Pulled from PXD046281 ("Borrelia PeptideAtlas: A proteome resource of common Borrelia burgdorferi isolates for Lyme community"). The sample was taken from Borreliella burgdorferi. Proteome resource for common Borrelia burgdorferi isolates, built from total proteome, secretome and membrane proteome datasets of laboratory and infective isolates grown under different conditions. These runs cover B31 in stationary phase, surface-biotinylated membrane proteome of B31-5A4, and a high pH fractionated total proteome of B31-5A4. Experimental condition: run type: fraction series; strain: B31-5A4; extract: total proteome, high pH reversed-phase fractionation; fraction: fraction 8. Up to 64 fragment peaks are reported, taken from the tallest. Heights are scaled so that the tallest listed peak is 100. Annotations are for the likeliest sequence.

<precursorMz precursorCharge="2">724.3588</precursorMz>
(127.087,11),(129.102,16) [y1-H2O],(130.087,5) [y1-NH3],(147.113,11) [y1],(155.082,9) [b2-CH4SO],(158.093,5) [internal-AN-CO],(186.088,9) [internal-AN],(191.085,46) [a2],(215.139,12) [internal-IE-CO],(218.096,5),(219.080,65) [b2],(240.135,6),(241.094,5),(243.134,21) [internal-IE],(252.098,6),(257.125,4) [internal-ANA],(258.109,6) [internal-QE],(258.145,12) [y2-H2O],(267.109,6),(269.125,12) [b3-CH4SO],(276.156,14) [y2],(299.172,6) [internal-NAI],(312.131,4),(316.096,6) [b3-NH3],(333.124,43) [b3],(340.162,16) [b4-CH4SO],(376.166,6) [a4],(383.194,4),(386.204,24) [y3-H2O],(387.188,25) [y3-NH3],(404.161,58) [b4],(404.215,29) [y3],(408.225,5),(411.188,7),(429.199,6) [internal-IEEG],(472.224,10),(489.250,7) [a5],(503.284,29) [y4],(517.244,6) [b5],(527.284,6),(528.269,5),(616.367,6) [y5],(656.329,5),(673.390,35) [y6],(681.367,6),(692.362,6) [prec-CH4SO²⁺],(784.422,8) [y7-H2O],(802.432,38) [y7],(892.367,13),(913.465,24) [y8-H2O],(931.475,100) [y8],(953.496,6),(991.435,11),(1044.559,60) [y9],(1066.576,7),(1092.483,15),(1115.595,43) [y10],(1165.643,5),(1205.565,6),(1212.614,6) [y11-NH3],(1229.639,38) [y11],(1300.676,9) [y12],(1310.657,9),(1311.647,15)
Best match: M[+15.9949]ANAIEEGLVQEK, probability 0.99
Chemical formula: C60H102N16O23S
Monoisotopic mass: 1446.7024 Da
Explained intensity: 83%
Bond coverage: 12 of 12
Residues the ladder does not order: none